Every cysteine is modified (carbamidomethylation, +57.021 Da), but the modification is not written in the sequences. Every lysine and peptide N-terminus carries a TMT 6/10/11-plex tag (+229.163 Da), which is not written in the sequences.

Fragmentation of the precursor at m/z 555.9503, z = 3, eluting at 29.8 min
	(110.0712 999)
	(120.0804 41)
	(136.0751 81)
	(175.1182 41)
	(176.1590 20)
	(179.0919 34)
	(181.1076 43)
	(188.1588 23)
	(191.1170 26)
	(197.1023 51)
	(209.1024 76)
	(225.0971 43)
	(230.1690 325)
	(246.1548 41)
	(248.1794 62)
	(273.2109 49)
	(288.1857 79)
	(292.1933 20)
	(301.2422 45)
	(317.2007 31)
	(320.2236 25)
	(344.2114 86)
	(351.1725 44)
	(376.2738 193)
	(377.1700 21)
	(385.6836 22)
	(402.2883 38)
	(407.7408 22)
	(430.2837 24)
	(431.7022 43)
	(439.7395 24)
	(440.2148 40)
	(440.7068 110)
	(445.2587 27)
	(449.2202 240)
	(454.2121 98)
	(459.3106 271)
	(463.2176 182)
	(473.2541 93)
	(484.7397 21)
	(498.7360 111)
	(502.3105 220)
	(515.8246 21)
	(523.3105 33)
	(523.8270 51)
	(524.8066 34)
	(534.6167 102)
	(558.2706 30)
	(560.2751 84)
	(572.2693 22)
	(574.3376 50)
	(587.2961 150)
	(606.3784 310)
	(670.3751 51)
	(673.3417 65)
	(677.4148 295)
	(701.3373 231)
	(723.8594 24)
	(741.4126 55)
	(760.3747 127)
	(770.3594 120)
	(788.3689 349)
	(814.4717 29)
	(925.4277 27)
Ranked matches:
1. NENNSHAFM(+15.99)K - 0.99
Mods: oxidation on M9; Elemental formula: C65[13C]8H114N18[15N]2O22S; Calculated mass: 1664.8346 Da; Share of listed intensity explained: 73%; Backbone bonds with an ion: 9 of 9; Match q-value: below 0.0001; Source protein: Sister chromatid cohesion protein PDS5 homolog A (Pds5a, Q6A026); Species: Mus musculus; Precursor neutral mass: 1664.829 Da; Residues the ladder does not order: none
Peak assignments:
m/z 110.0712: Imm-H
m/z 788.3689: b5
m/z 230.1690: cleaved tag
m/z 606.3784: y3-CH4SO
m/z 677.4148: y4-CH4SO
m/z 459.3106: y2-CH4SO
m/z 701.3373: b4
m/z 376.2738: y1
m/z 463.2176: b6++
m/z 587.2961: b3
m/z 760.3747: a5
m/z 770.3594: b5-H2O
m/z 498.7360: b7++
m/z 534.6167: precursor-CH4SO+++
m/z 454.2121: b6-H2O++
m/z 473.2541: b2
m/z 344.2114: b1
m/z 209.1024: HA internal
m/z 673.3417: a4
m/z 741.4126: y4
m/z 670.3751: y3
m/z 197.1023: SH-CO internal
m/z 181.1076: HA-CO internal
m/z 225.0971: SH internal
m/z 120.0804: Imm-F
m/z 523.3105: y2
m/z 814.4717: y5-CH4SO
m/z 925.4277: b6
m/z 445.2587: a2
m/z 439.7395: y5++
m/z 572.2693: b8++
m/z 407.7408: y5-CH4SO++

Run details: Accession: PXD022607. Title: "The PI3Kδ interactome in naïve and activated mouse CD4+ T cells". The sample derives from Mus musculus. Peptides were produced with trypsin as the protease. Spectra were acquired by HCD fragmentation; the instrument was Q Exactive Plus.